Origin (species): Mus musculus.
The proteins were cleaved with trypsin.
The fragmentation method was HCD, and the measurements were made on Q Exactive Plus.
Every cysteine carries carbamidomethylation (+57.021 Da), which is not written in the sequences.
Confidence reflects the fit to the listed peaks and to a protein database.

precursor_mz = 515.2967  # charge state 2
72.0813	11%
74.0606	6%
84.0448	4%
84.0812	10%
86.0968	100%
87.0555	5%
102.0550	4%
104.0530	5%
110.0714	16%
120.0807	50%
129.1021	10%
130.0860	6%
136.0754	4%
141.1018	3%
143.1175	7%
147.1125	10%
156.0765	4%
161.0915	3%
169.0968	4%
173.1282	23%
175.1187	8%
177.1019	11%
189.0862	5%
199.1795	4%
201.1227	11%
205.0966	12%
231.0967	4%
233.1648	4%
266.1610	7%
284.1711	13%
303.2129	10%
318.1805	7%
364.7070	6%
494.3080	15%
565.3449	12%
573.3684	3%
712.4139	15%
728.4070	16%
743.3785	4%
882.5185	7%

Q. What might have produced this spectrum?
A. FGLFAPIHK (confidence 0.99)

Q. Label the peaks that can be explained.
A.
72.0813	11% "n/a"
74.0606	6% "n/a"
84.0448	4% "n/a"
84.0812	10% "immonium K-NH3"
86.0968	100% "immonium L/I"
87.0555	5% "n/a"
102.0550	4% "n/a"
104.0530	5% "n/a"
110.0714	16% "immonium H"
120.0807	50% "immonium F"
129.1021	10% "y1-H2O"
130.0860	6% "y1-NH3"
136.0754	4% "n/a"
141.1018	3% "int. AP-CO"
143.1175	7% "n/a"
147.1125	10% "y1"
156.0765	4% "n/a"
161.0915	3% "n/a"
169.0968	4% "int. AP"
173.1282	23% "n/a"
175.1187	8% "n/a"
177.1019	11% "a2"
189.0862	5% "n/a"
199.1795	4% "n/a"
201.1227	11% "n/a"
205.0966	12% "b2"
231.0967	4% "n/a"
233.1648	4% "n/a"
266.1610	7% "y2-H2O"
284.1711	13% "y2"
303.2129	10% "n/a"
318.1805	7% "b3"
364.7070	6% "n/a"
494.3080	15% "y4"
565.3449	12% "y5"
573.3684	3% "n/a"
712.4139	15% "y6"
728.4070	16% "b7-H2O"
743.3785	4% "n/a"
882.5185	7% "y8"

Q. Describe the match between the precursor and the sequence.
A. The calculated value is m/z 515.2976, and the resulting error is -1.8 ppm.